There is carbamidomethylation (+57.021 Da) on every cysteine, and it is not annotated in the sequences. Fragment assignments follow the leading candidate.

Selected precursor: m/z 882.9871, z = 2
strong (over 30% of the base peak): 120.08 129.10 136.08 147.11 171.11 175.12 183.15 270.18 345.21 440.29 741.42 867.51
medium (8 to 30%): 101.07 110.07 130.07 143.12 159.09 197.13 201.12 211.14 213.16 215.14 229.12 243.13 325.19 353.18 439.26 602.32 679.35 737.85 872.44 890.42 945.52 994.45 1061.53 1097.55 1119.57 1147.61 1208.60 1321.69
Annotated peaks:
m/z 147.11: y1
m/z 345.21: y3
m/z 679.35: b6
m/z 1061.53: b10
m/z 1208.60: b11
m/z 1321.69: b12
m/z 129.10: y1-H2O
m/z 101.07: Imm-Q
m/z 110.07: Imm-H
m/z 120.08: Imm-F
Peptide call: [Gln->pyro-Glu]-QGIFLHPDVAFLVPTK
Assignment confidence: strong, 90%
PTMs: cyclisation to pyroglutamate on the N-terminus
Calculated mass: 1763.9610 Da
Precursor mass error: -0.8 ppm
Bonds covered: 6 of 15
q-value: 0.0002
Protein match: SET domain-containing protein (Tb10.6k15.0660, Q38A07)
Location: 21-36
Observed mass: 1763.960 Da
Order not shown by the fragments: Q1-H6, P7-A10, P14-T15

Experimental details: Source organism: Trypanosoma brucei. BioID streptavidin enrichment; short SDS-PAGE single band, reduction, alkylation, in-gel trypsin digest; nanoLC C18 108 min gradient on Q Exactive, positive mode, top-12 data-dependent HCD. enzyme=trypsin. The instrument was Q Exactive. Charge deconvolution was applied to those fragments whose charge was readable.